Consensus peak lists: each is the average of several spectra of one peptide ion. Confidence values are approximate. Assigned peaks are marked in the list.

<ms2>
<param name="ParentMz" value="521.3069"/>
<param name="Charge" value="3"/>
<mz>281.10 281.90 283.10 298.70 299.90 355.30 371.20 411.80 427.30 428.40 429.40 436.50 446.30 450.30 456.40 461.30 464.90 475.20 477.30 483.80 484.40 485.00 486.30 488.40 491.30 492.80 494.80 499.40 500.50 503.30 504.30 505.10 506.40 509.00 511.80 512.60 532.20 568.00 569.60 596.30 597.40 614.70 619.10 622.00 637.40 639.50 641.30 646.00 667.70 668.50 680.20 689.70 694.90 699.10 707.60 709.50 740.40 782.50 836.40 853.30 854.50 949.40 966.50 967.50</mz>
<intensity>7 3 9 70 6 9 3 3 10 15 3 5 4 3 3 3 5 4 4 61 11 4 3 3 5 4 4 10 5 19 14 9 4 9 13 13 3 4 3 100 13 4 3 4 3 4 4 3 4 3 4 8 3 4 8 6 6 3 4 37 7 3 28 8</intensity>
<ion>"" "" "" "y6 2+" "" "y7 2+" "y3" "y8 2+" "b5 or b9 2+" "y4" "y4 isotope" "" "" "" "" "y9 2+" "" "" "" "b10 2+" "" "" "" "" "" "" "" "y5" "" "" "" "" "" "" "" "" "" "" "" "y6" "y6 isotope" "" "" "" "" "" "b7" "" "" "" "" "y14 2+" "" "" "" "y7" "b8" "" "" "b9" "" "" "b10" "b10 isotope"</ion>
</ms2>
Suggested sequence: ALNGADVVIIPAGVPR (99%)
Elemental formula: C70H120N20O20
Calculated mass: 1560.8988 Da
Matched intensity: 62%
Backbone bonds with an ion: 8 of 15
Protein: Malate dehydrogenase, mitochondrial (MDH1, Q9Y7R8)
Residues: 94-109
Order taken from the database: A1-L2, N3-V7, V14-R16

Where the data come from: organism=Schizosaccharomyces pombe. Fragmentation was done with CID. Expect fragment mass errors of up to 0.5 m/z.